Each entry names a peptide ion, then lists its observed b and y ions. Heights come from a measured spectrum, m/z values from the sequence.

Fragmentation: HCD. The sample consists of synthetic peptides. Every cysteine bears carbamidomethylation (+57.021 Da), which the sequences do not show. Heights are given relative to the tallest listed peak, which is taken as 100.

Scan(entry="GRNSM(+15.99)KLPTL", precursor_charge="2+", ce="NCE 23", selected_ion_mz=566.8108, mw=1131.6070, masses=[132.102, 233.150, 330.202, 402.213, 443.286, 450.740, 501.263, 562.240, 690.335, 803.419], heights=[2.43, 6.41, 83.30, 8.83, 8.98, 15.56, 30.30, 2.65, 13.92, 100.00], annotation=["y1", "y2", "y3", "b7++", "y4", "b8++", "b9++", "b5", "b6", "b7"])

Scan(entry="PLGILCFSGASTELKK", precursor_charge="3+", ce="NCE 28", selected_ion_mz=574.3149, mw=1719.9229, masses=[147.113, 211.144, 268.166, 275.208, 353.211, 381.250, 388.729, 417.240, 460.756, 494.334, 534.290, 614.306, 618.382, 654.364, 670.848, 705.414, 727.390, 755.900, 776.451, 801.433, 812.442, 833.473, 920.505, 945.486, 1067.573], heights=[20.43, 28.52, 13.68, 4.97, 5.48, 16.52, 7.59, 8.38, 20.42, 25.32, 12.36, 19.19, 12.92, 33.98, 31.10, 30.40, 18.68, 100.00, 15.71, 13.20, 40.23, 47.78, 42.80, 8.93, 17.30], annotation=["y1", "b2", "b3", "y2", "y6++", "b4", "y7++", "y8++", "y9++", "b5", "y10++", "y11++", "y5", "b6", "y12++", "y6", "y13++", "y14++", "y7", "b7", "y15++", "y8", "y9", "b9", "y10"])

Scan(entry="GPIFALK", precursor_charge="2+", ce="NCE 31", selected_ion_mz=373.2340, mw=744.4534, masses=[147.113, 155.081, 260.197, 268.166, 331.234, 344.723, 478.302, 486.271, 591.386], heights=[53.17, 100.00, 53.12, 5.47, 39.36, 16.09, 79.83, 1.85, 49.32], annotation=["y1", "b2", "y2", "b3", "y3", "y6++", "y4", "b5", "y5"])

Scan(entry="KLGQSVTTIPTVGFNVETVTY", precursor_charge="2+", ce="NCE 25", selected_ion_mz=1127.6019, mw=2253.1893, masses=[182.081, 242.186, 283.129, 382.197, 427.266, 483.245, 514.298, 612.288, 613.361, 613.367, 641.872, 711.356, 714.414, 772.428, 815.462, 821.962, 825.399, 886.483, 928.546, 937.007, 986.541, 1025.599, 1029.489, 1037.065, 1126.647, 1128.557, 1225.715, 1282.737, 1326.658, 1429.805], heights=[0.61, 0.61, 5.97, 1.29, 0.88, 2.71, 0.93, 2.61, 7.00, 7.00, 0.96, 1.03, 4.43, 6.31, 7.14, 13.82, 0.82, 6.23, 100.00, 10.67, 6.43, 0.99, 2.91, 8.18, 2.70, 1.70, 12.87, 1.35, 24.93, 1.64], annotation=["y1", "b2", "y2", "y3", "b4", "y4", "b5", "y5", "b12++", "b6", "b13++", "y6", "b7", "b15++", "b8", "b16++", "y7", "b17++", "b9", "b18++", "b19++", "b10", "y9", "b20++", "b11", "y10", "b12", "b13", "y12", "b14"])

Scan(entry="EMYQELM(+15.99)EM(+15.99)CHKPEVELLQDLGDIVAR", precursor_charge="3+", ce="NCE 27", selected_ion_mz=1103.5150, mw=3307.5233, masses=[175.119, 246.156, 261.090, 345.224, 458.309, 552.212, 630.357, 681.255, 743.441, 794.339, 833.954, 858.468, 898.002, 966.531, 986.527, 1046.546, 1099.611, 1105.467, 1120.064, 1184.585, 1212.695, 1314.645, 1341.737, 1666.901], heights=[42.80, 20.96, 45.51, 19.91, 46.92, 12.41, 50.20, 25.73, 63.67, 16.43, 19.14, 64.79, 12.45, 12.89, 100.00, 11.54, 59.52, 14.99, 13.39, 17.59, 22.74, 17.11, 30.44, 43.07], annotation=["y1", "y2", "b2", "y3", "y4", "b4", "y6", "b5", "y7", "b6", "y15++", "y8", "y16++", "y17++", "y9", "y18++", "y10", "b17++", "y19++", "y20++", "y11", "y22++", "y12", "y15"])

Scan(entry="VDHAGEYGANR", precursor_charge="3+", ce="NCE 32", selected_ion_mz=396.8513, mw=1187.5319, masses=[175.119, 212.103, 289.162, 352.162, 360.199, 417.220, 423.199, 480.220, 580.284, 609.263, 829.348, 837.385], heights=[29.59, 3.59, 25.34, 13.99, 26.07, 100.00, 6.02, 12.08, 18.63, 20.74, 2.86, 3.17], annotation=["y1", "b4++", "y2", "b3", "y3", "y4", "b4", "b5", "y5", "b6", "b8", "y8"])

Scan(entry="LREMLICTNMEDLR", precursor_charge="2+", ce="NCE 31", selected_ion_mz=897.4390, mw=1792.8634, masses=[175.119, 270.192, 288.203, 399.235, 403.230, 530.276, 566.286, 643.360, 663.313, 753.841, 756.444, 777.356, 840.897, 878.404, 916.474, 1038.434, 1131.565, 1151.518, 1262.605, 1264.602, 1391.648, 1395.643, 1506.675, 1524.686, 1619.759], heights=[13.66, 4.62, 100.00, 1.27, 4.83, 1.26, 0.90, 3.33, 2.02, 0.96, 5.01, 2.26, 1.61, 2.31, 2.93, 10.60, 2.34, 6.99, 1.18, 4.09, 4.28, 3.80, 64.89, 6.28, 3.80], annotation=["y1", "b2", "y2", "b3", "y3", "b4", "b9++", "b5", "y5", "b12++", "b6", "y6", "y13++", "y7", "b7", "y8", "b9", "y9", "b10", "y10", "b11", "y11", "b12", "y12", "b13"])

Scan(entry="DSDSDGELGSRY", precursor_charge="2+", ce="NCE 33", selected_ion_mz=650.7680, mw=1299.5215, masses=[182.081, 203.066, 318.093, 338.182, 405.125, 425.214, 482.236, 520.152, 577.174, 595.320, 706.216, 724.362, 781.384, 896.411, 983.443, 1098.470, 1119.455], heights=[3.60, 38.60, 22.96, 7.89, 10.87, 13.75, 88.38, 4.32, 2.57, 80.71, 2.77, 21.64, 100.00, 54.88, 58.35, 31.88, 1.43], annotation=["y1", "b2", "b3", "y2", "b4", "y3", "y4", "b5", "b6", "y5", "b7", "y6", "y7", "y8", "y9", "y10", "b11"])

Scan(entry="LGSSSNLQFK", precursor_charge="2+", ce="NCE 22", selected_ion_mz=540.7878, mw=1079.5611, masses=[147.113, 171.113, 258.145, 294.181, 345.177, 368.703, 412.219, 422.240, 432.209, 455.735, 484.246, 535.324, 546.252, 649.367, 659.336, 736.399, 787.394, 823.431, 910.463, 934.463, 967.484], heights=[26.22, 100.00, 39.67, 48.49, 10.71, 1.42, 3.41, 29.52, 4.23, 60.01, 14.05, 19.34, 6.56, 23.18, 6.32, 50.54, 9.73, 47.36, 74.12, 5.46, 86.23], annotation=["y1", "b2", "b3", "y2", "b4", "y6++", "y7++", "y3", "b5", "y8++", "y9++", "y4", "b6", "y5", "b7", "y6", "b8", "y7", "y8", "b9", "y9"])

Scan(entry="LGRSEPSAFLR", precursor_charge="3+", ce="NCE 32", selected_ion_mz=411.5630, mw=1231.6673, masses=[164.111, 171.113, 175.119, 207.627, 218.139, 253.658, 272.148, 288.203, 320.674, 327.214, 345.700, 364.190, 399.709, 414.246, 435.271, 506.309, 531.788, 543.289, 560.299, 593.341, 640.341, 690.393, 727.373, 798.410, 819.436, 906.468, 945.479], heights=[0.29, 1.53, 42.53, 0.83, 4.02, 0.82, 7.96, 37.62, 19.17, 8.49, 13.26, 4.70, 1.05, 9.84, 83.15, 83.89, 1.46, 100.00, 42.92, 75.00, 1.76, 22.47, 10.66, 4.85, 0.30, 1.53, 0.83], annotation=["b3++", "b2", "y1", "b4++", "y3++", "y4++", "b5++", "y2", "b6++", "b3", "y6++", "b7++", "b8++", "b4", "y3", "y4", "y9++", "b5", "y10++", "y5", "b6", "y6", "b7", "b8", "y7", "y8", "b9"])